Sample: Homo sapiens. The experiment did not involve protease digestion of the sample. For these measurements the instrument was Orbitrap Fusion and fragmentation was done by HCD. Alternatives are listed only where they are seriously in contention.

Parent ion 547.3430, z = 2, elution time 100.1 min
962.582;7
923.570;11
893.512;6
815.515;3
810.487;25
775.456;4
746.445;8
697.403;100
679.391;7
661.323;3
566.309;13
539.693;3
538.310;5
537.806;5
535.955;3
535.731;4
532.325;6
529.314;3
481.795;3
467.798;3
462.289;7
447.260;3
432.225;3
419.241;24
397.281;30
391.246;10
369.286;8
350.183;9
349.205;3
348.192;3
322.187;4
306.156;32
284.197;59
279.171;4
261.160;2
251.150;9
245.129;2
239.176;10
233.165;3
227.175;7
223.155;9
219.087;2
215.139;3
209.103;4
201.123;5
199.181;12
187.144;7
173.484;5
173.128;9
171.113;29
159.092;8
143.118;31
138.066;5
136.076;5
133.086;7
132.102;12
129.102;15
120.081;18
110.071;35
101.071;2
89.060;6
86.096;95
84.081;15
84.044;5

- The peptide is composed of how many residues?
  The peptide has 10 residues.

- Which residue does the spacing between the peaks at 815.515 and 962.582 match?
  Gap of 147.067 observed, consistent with residue mass 147.068 for phenylalanine (F).

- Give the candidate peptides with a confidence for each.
  GLLIPAHIFI, almost certain

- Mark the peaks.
  86.10 imm(L/I), 110.07 imm(H), 120.08 imm(F), 132.10 y1, 143.12 a2, 171.11 b2, 199.18 internal LL-CO, 209.10 internal AH, 223.16 internal HI-CO, 227.18 internal LL, 251.15 internal HI, 261.16 y2-H2O, 279.17 y2, 284.20 b3, 306.16 internal PAH, 322.19 internal AHI, 349.21 y6++, 369.29 a4, 397.28 b4, 419.24 internal IPAH, 462.29 y8++, 481.80 b9++, 529.31 y4, 566.31 internal PAHIF, 697.40 y6, 810.49 y7, 815.52 b8, 923.57 y8, 962.58 b9

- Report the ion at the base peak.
  m/z 697.403 is y6: the last 6 residues (PAHIFI), charge 1+.

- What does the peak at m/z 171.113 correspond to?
  The ion observed at m/z 171.113 is b2. It represents the first 2 residues (GL), charge 1+.

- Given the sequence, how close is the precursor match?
  The calculated m/z equals 547.3421; accordingly, the error equals +1.7 ppm.